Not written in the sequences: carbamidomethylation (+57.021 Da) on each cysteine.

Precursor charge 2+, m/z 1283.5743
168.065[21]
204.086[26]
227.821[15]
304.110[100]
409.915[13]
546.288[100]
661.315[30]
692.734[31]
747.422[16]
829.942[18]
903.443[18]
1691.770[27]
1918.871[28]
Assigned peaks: 546.288 is y5 | 661.315 is y6 | 903.443 is y8 | 1691.770 is y15
Potential peptides:
1. MSDWQGAVDSCLEALEIDPSNTK [toss-up]
Observed mass: 2565.134 Da

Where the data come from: Source organism: Bos taurus. Conditions of this sample: material: anterior pituitary; treatment: high plane of nutrition; time: 21 weeks of age. enzyme=trypsin. Instrument: Q Exactive HF; fragmentation: HCD.